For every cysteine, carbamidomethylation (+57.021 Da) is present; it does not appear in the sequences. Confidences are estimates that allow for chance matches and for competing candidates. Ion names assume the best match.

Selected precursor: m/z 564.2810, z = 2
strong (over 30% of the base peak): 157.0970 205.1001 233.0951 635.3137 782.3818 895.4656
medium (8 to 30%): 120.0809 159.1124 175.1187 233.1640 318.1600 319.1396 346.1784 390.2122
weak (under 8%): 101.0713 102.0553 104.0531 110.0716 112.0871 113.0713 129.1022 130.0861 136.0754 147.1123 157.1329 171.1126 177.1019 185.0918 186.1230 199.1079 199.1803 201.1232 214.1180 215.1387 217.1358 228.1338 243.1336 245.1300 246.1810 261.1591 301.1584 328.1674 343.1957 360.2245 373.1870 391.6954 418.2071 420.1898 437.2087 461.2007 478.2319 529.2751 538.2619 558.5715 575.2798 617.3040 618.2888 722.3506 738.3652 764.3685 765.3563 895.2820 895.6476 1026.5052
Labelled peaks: 104.0531 [imm(M)], 112.0871 [imm(R-NH3)], 120.0809 [imm(F)], 171.1126 [internal PT-CO], 175.1187 [y1+], 199.1079 [internal PT], 205.1001 [a2+], 217.1358 [internal MI-CO], 233.0951 [b2+], 233.1640 [internal IF-CO], 245.1300 [internal MI], 261.1591 [internal IF], 318.1600 [y5++], 328.1674 [b3-H2O+], 346.1784 [b3+], 391.6954 [y6++], 420.1898 [y3-NH3+], 437.2087 [y3+], 461.2007 [internal PTFD], 538.2619 [y4+], 617.3040 [y5-H2O+], 618.2888 [y5-NH3+], 635.3137 [y5+], 764.3685 [y6-H2O+], 765.3563 [y6-NH3+], 782.3818 [y6+], 895.4656 [y7+], 1026.5052 [y8+]
Proposed peptide: TMIFPTFDR (almost certain, 99%)
Molecular formula: C52H78N12O14S | Theoretical neutral mass: 1126.5481 Da | Error: -0.6 ppm | Share of listed intensity explained: 75% | Protein: anthranilate synthase (AXG93_3337s1100, A0A176W3N5)

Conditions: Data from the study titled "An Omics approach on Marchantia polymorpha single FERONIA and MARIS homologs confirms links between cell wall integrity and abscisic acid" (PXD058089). Sample from Marchantia polymorpha. Recorded for this sample: run type: fraction series; material: thallus with rhizoids; pooled conditions: Tak-1, Tak-2, Mpfer-1, Mpmri-1; extract: strong cation exchange fractionation; fraction: SCX fraction 8. Proteins were subjected to digestion with trypsin. Fragmentation by HCD; spectra measured on Q Exactive Plus.